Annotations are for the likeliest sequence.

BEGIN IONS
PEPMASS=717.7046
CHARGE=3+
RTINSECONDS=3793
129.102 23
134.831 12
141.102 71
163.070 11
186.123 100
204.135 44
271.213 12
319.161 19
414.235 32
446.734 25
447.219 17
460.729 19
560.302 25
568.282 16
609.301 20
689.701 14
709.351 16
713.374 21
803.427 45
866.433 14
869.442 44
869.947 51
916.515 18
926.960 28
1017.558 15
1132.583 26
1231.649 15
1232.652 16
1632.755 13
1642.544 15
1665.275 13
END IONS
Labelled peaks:
186.12 b1
141.10 b2-H2O^2
869.95 y18^2 M+1
803.43 y9
869.44 y18^2
204.14 y2
414.24 b3
926.96 y19^2
1132.58 y12
560.30 y6
129.10 y1-H2O
713.37 y15^2
609.30 b11-H2O^2
319.16 y3
460.73 b8^2
916.52 y10
447.22 y5
709.35 b6-NH3
1232.65 y13 M+1
1017.56 y11
1231.65 y13
271.21 a2
Putative peptide: (+57.02)-KIDPSQGHVDTISGVLGADGK - 0.75 / K(+57.02)IDPSQGHVDTISGVLGADGK - 0.10
Measured neutral mass: 2150.092 Da

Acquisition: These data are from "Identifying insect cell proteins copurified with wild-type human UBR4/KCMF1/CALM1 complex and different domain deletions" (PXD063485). The sample material stems from Trichoplusia ni. Sample conditions: strain: High Five cells; material: purified recombinant human UBR4/KCMF1/CALM1 complex with copurified insect proteins; extract: HisTrap affinity and size-exclusion purification. The proteins were cleaved with trypsin. Acquisition details: instrument Orbitrap Exploris 480, fragmentation HCD.